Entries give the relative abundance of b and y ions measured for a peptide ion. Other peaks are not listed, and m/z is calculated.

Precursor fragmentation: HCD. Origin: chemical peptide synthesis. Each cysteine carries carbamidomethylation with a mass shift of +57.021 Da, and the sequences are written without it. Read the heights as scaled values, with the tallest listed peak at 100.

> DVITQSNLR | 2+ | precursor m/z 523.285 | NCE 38
175.119: 19 = y1+
215.103: 33 = b2+
288.203: 4 = y2+
328.187: 2 = b3+
402.246: 6 = y3+
429.234: 3 = b4+
489.278: 29 = y4+
617.337: 39 = y5+
718.384: 100 = y6+
831.468: 52 = y7+

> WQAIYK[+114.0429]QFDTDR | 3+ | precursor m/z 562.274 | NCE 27
175.119: 13 = y1+
290.146: 4 = y2+
315.145: 40 = b2+
327.148: 4 = y5++
386.182: 25 = b3+
391.194: 31 = y3+
452.737: 3 = b6++
499.266: 13 = b4+
506.221: 60 = y4+
512.246: 32 = y7++
516.767: 2 = b7++
593.778: 71 = y8++
650.320: 19 = y9++
653.289: 100 = y5+
662.330: 10 = b5+
685.839: 65 = y10++
749.868: 11 = y11++
781.348: 69 = y6+
904.468: 3 = b6+
1023.485: 15 = y7+
1032.526: 1 = b7+
1186.549: 15 = y8+
1299.633: 1 = y9+

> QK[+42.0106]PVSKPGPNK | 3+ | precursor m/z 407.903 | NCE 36
147.113: 8 = y1+
256.645: 15 = y5++
261.156: 7 = y2+
299.171: 14 = b2+
358.208: 29 = y3+
364.208: 1 = y7++
396.224: 3 = b3+
413.743: 2 = y8++
415.230: 38 = y4+
462.269: 7 = y9++
512.283: 100 = y5+
547.322: 2 = y10++
640.378: 6 = y6+
727.410: 31 = y7+
826.478: 15 = y8+
923.531: 2 = y9+

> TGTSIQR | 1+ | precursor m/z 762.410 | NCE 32
159.076: 7 = b2+
175.119: 100 = y1+
260.124: 11 = b3+
303.178: 15 = y2+
347.156: 20 = b4+
416.262: 11 = y3+
460.240: 12 = b5+
503.294: 10 = y4+
588.299: 9 = b6+
661.363: 8 = y6+

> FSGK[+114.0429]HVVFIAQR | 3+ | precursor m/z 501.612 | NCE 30
175.119: 13 = y1+
235.108: 16 = b2+
303.178: 6 = y2+
336.167: 10 = b5++
374.215: 31 = y3+
385.701: 10 = b6++
435.235: 13 = b7++
485.285: 18 = y8++
487.299: 32 = y4+
606.354: 7 = y9++
634.367: 100 = y5+
634.865: 28 = y10++
671.326: 21 = b5+
678.381: 55 = y11++
733.436: 51 = y6+
770.394: 15 = b6+
832.504: 17 = y7+
869.463: 7 = b7+
969.563: 11 = y8+

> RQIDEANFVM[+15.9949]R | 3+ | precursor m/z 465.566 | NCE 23
175.119: 10 = y1+
211.115: 7 = y3++
257.143: 10 = b4++
284.649: 29 = y4++
285.167: 17 = b2+
321.664: 21 = b5++
322.154: 75 = y2+
341.671: 20 = y5++
357.182: 13 = b6++
377.189: 6 = y6++
398.251: 32 = b3+
414.204: 11 = b7++
421.223: 100 = y3+
487.738: 15 = b8++
513.278: 39 = b4+
568.291: 58 = y4+
642.321: 82 = b5+
682.334: 41 = y5+
713.358: 42 = b6+
753.371: 5 = y6+
827.401: 37 = b7+
974.469: 5 = b8+

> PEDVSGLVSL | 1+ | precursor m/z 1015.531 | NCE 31
227.103: 22 = b2+
342.130: 100 = b3+
441.198: 49 = b4+
528.230: 22 = b5+
585.251: 25 = b6+
698.336: 48 = b7+
797.404: 18 = b8+
884.436: 5 = b9+